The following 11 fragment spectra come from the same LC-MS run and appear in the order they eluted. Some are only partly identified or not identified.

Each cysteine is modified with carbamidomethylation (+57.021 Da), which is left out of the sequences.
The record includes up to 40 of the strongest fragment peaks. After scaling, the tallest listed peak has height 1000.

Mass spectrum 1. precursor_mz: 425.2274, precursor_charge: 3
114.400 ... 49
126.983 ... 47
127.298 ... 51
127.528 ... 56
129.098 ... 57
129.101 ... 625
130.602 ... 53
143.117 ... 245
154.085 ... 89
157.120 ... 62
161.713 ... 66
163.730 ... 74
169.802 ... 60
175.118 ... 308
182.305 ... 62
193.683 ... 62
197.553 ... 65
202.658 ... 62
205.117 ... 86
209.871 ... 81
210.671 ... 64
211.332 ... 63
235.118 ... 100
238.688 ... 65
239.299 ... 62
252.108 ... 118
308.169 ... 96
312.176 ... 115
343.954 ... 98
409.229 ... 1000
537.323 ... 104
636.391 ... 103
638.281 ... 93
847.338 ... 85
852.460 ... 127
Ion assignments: 143.12 is a2, 175.12 is y1, 205.12 is y3(2+), 235.12 is PH internal, 252.11 is HN internal, 308.17 is b3, 312.18 is y2, 409.23 is y3, 537.32 is y4, 636.39 is y5, 638.28 is b6, 852.46 is y7
Shortlist:
- GIHNSEVKPHR (confident)
Modifications: none; Elemental formula: C54H88N20O16; Mass error: -6.5 ppm; Protein: DNA polymerase IV (dinB, A5FLK8)

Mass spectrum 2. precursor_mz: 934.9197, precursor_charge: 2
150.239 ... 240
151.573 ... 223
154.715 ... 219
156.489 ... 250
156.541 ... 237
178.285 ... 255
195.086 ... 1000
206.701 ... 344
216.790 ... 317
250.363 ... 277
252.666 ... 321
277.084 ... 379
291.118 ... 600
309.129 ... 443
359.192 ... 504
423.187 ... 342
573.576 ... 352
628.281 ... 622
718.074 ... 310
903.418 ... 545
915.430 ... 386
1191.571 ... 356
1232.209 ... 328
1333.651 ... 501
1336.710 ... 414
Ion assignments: 195.09 is b2, 291.12 is b3-H2O, 309.13 is b3, 359.19 is y3-CH4SO, 423.19 is y3, 628.28 is b6, 915.43 is b9, 1333.65 is y14-CH4SO
Shortlist:
- HGNYGVSSISGSSNVM(+15.99)EK (fairly confident)
Modifications: oxidation on M16; Elemental formula: C76H121N23O30S; Mass error: -6.5 ppm; Protein: Anthranilate phosphoribosyltransferase (trpD, A5FA70)

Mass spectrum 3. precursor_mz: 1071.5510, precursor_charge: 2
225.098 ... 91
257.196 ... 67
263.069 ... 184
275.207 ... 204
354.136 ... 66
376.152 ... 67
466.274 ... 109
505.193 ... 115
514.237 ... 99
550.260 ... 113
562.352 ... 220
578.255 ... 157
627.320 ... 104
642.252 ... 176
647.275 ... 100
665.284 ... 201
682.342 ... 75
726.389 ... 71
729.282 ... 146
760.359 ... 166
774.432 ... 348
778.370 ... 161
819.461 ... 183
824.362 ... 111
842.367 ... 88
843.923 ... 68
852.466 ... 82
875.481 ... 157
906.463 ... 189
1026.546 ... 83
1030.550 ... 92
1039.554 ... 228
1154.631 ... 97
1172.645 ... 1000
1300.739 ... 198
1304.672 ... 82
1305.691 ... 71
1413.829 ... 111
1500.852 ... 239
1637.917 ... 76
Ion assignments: 225.10 is HS internal, 257.20 is y2-H2O, 263.07 is b2, 275.21 is y2, 354.14 is EHS internal, 376.15 is b3, 466.27 is HSLK internal, 505.19 is b4, 562.35 is y5, 578.26 is b5-CH4SO, 642.25 is b5, 665.28 is b6-CH4SO, 729.28 is b6, 774.43 is y7, 778.37 is b7-CH4SO, 819.46 is y15(2+), 824.36 is b7-H2O, 842.37 is b7, 875.48 is y8, 906.46 is b8-CH4SO, 1039.55 is p-CH4SO(2+), 1154.63 is y11-H2O, 1172.65 is y11, 1300.74 is y12, 1304.67 is b12-CH4SO, 1413.83 is y13, 1500.85 is y14, 1637.92 is y15
Shortlist:
- DM(+15.99)IEHSLKPTVTPDTSVKK (confident)
Modifications: oxidation on M2; Elemental formula: C92H156N24O32S; Mass error: -7.6 ppm; Protein: KpsF/GutQ family protein (Fjoh_0282, A5FNA5)

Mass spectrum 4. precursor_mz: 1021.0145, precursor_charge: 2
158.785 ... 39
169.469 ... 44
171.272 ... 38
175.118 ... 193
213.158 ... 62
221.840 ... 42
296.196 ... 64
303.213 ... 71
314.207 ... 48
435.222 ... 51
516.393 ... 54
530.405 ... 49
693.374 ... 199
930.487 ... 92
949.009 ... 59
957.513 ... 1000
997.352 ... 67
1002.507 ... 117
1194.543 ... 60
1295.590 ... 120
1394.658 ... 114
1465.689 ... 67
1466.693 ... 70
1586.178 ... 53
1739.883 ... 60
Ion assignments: 175.12 is y1, 213.16 is b2, 296.20 is b3-H2O, 314.21 is b3, 435.22 is TVYA internal, 1194.54 is y10, 1295.59 is y11, 1394.66 is y12, 1465.69 is y13, 1466.69 is y13 isotope
Shortlist:
- IVTVYAVTSNYQNPNTTR (fairly confident)
Modifications: none; Elemental formula: C89H141N25O30; Mass error: -6.5 ppm; Protein: Type II toxin-antitoxin system RelE/ParE family toxin (Fjoh_1013, A5FL80)

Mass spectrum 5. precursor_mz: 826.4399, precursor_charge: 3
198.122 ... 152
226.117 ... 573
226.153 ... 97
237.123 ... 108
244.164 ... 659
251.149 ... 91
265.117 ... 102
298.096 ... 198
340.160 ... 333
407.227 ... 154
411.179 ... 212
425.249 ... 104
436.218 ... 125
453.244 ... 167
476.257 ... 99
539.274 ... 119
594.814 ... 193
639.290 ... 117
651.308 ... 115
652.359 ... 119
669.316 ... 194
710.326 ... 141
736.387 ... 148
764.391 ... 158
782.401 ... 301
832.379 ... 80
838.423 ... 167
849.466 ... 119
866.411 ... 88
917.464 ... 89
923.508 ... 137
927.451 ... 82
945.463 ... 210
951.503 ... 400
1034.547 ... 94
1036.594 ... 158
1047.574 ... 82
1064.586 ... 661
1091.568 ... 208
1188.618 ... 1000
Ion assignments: 198.12 is PQ-CO internal, 226.12 is PQ internal, 226.15 is y2-H2O, 244.16 is y2, 251.15 is HI internal, 298.10 is CH internal, 340.16 is QPGG internal, 407.23 is y3, 411.18 is CHI internal, 453.24 is PGGQL internal, 476.26 is b8(2+), 539.27 is b4, 594.81 is y11(2+), 652.36 is b5, 736.39 is y6, 849.47 is y7, 923.51 is a8, 951.50 is b8, 1034.55 is y9, 1036.59 is a9, 1064.59 is b9, 1091.57 is y10, 1188.62 is y11
Shortlist:
- LKCHILDALPQPGGQLSELYPK (confident)
Modifications: only the fixed ones; Elemental formula: C112H181N29O32S; Mass error: -6.8 ppm; Protein: Ferredoxin--NADP reductase (Fjoh_1507, A5FJT9)

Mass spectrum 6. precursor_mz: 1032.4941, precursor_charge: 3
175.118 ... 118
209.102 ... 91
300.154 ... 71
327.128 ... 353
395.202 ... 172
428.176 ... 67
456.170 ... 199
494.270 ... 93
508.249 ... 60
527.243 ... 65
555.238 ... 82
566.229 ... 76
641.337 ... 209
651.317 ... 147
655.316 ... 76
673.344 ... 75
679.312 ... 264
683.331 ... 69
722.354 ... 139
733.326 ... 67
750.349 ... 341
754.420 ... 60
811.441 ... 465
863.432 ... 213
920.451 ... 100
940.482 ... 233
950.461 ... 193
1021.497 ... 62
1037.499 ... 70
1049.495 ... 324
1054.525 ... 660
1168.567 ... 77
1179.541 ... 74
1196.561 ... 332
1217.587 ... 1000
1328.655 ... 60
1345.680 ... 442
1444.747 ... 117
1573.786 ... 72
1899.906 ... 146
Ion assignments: 175.12 is y1, 209.10 is AH internal, 300.15 is b3, 327.13 is PGGD internal, 395.20 is y3, 456.17 is PGGDE internal, 494.27 is y4, 555.24 is PGGDEV internal, 641.34 is y5, 651.32 is a7, 673.34 is y11(2+), 679.31 is b7, 722.35 is a8, 733.33 is b8-NH3, 750.35 is b8, 754.42 is y6, 811.44 is y7, 863.43 is b9, 920.45 is b10, 940.48 is y8, 950.46 is y17(2+), 1021.50 is a11, 1037.50 is y9-NH3, 1049.50 is b11, 1054.53 is y9, 1168.57 is a12, 1179.54 is b12-NH3, 1196.56 is b12, 1217.59 is y10, 1328.66 is y11-NH3, 1345.68 is y11, 1444.75 is y12, 1573.79 is y13, 1899.91 is y17
Shortlist:
- LADNGAHALGEFPGGDEVKYNEGIFVGYR (confident)
Modifications: none; Elemental formula: C139H203N37O44; Mass error: -5.8 ppm; Protein: Candidate beta-glycosidase Glycoside hydrolase family 3 (Fjoh_3389, A5FEH0)

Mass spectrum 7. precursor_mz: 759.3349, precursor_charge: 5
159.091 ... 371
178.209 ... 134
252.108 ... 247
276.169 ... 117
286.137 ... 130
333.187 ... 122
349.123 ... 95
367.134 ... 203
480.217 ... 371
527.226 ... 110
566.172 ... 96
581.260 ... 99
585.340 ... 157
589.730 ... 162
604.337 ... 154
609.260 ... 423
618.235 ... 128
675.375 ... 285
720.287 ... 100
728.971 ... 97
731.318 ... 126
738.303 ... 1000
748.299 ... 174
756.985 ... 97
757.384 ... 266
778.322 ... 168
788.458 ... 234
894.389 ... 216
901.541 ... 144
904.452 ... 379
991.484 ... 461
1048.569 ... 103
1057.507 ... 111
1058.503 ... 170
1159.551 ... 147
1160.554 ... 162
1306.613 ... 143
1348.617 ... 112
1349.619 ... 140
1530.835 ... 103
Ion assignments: 159.09 is Imm-W, 252.11 is b2, 276.17 is FK internal, 286.14 is EVG internal, 349.12 is b3-H2O, 367.13 is b3, 480.22 is b4, 585.34 is y4, 609.26 is b5, 720.29 is b6-H2O, 728.97 is b18(3+), 738.30 is b6, 757.38 is y6, 894.39 is b8, 904.45 is y7, 991.48 is y8, 1159.55 is y9-H2O, 1160.55 is y9-H2O isotope, 1348.62 is y11, 1349.62 is y11 isotope
Shortlist:
- HNDLEEVGIDTYHHTM(+15.99)FEM(+15.99)LGNWSFGDYFKK (fairly confident)
Modifications: oxidation on M16 and oxidation on M19; Elemental formula: C171H238N42O53S2; Mass error: -7.4 ppm; Protein: Alanine--tRNA ligase (alaS, A5FIP9)

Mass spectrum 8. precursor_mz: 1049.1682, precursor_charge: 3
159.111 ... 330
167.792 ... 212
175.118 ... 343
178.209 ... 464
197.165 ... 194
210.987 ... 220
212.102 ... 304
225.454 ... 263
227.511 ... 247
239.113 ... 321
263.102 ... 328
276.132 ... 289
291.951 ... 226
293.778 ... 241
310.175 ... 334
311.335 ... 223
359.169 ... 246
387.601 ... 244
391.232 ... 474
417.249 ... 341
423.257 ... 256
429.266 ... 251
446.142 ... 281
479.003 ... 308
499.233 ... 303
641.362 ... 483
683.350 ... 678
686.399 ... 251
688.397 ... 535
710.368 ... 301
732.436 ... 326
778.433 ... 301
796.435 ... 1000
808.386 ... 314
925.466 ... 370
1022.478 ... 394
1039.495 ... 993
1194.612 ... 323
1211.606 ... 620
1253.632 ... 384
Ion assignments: 239.11 is b2, 276.13 is GAF internal, 310.18 is y2, 423.26 is y3, 499.23 is b4, 683.35 is b6, 710.37 is y6, 732.44 is b7-CH4SO, 778.43 is b7-H2O, 796.44 is b7, 925.47 is y8, 1022.48 is y9-NH3, 1039.50 is y9, 1253.63 is y11
Shortlist:
- HTIM(+15.99)LALTSNEGAFDFQTLNTNGTELYK (fairly confident)
Modifications: oxidation on M4; Elemental formula: C138H213N35O47S; Mass error: -7.8 ppm; Protein: Orotidine 5'-phosphate decarboxylase (pyrF, A5FHG4)

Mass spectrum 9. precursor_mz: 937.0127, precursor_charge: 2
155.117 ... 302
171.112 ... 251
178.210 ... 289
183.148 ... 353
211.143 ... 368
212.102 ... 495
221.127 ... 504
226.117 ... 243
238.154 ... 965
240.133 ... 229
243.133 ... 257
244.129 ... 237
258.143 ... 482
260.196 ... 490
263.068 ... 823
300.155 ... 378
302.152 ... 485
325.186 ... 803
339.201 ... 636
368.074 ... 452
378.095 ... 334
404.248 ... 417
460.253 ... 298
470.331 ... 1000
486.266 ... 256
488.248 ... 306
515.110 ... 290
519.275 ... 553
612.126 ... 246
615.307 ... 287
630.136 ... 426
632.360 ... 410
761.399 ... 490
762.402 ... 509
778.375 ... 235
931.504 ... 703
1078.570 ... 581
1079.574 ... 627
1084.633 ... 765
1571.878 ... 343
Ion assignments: 260.20 is y2, 302.15 is b2, 470.33 is y4, 1084.63 is y9, 1571.88 is y13
Shortlist:
- (+42.01)-MKPNLYPLQFEPILK (leaning)
- MK(+42.01)PNLYPLQFEPILK (doubtful)
Protein: Phosphohexomutase (Fjoh_0266, A5FNC2)

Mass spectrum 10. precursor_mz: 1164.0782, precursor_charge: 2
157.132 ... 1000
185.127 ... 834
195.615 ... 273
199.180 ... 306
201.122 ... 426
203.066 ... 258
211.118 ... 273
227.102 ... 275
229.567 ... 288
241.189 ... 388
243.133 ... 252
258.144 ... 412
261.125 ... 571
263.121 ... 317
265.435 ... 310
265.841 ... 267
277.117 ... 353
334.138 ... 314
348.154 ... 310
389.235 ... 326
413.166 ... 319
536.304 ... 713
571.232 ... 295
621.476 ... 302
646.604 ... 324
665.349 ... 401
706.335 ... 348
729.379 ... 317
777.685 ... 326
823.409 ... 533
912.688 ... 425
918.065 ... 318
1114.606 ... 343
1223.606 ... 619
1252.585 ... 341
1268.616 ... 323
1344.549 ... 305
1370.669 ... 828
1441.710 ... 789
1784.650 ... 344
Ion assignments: 157.13 is a2, 185.13 is b2, 258.14 is y2-H2O, 334.14 is FGE internal, 348.15 is AEF internal, 389.24 is y3, 536.30 is y4, 665.35 is y5, 823.41 is y7, 1223.61 is y11, 1370.67 is y12, 1441.71 is y13
Shortlist:
- AILSDGTEVAFGELTSAEFIEK (fairly confident)
Modifications: none; Elemental formula: C104H163N23O37; Mass error: -6.9 ppm; Protein: D-lactate dehydrogenase (Cytochrome) (Fjoh_2129, A5FI06)

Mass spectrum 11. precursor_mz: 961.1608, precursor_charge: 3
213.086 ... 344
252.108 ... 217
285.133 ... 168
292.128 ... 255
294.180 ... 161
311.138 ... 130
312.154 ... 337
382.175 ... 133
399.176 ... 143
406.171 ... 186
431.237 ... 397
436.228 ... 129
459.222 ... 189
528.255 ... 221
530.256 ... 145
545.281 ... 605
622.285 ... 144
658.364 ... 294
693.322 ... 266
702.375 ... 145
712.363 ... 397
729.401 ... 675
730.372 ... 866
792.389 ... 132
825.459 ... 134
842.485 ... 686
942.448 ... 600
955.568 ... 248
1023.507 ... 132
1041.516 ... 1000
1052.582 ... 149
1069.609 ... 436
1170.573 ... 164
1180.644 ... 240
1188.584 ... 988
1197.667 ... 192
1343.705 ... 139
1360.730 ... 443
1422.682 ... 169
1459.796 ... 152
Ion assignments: 213.09 is PD internal, 252.11 is NH internal, 285.13 is HF internal, 292.13 is YQ internal, 294.18 is y2, 311.14 is FY internal, 312.15 is PDV internal, 382.18 is FYA internal, 399.18 is NHF internal, 406.17 is YQN internal, 431.24 is y3, 436.23 is AINH internal, 459.22 is PDVF internal, 528.26 is y4-NH3, 530.26 is b5, 545.28 is y4, 622.29 is PDVFY internal, 658.36 is y5, 693.32 is PDVFYA internal, 702.38 is a7, 712.36 is b7-H2O, 729.40 is y6, 730.37 is b7, 825.46 is y7-NH3, 842.49 is y7, 942.45 is b9, 955.57 is y8, 1023.51 is b10-H2O, 1041.52 is b10, 1052.58 is y9-NH3, 1069.61 is y9, 1170.57 is b11-H2O, 1180.64 is y10-NH3, 1188.58 is b11, 1197.67 is y10, 1343.71 is y11-NH3, 1360.73 is y11, 1422.68 is b13, 1459.80 is y12
Shortlist:
- KDNATSIPDVFYAVYQNIIAINHFK (confident)
Modifications: none; Elemental formula: C134H201N33O38; Mass error: -7.1 ppm; Protein: Anthranilate synthase component 1 (Fjoh_4890, A5FA83)

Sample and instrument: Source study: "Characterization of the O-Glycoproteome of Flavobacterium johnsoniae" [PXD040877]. In terms of species, the sample is from Flavobacterium johnsoniae UW101. Proteolytic enzyme: trypsin. Spectra from Orbitrap Fusion Lumos.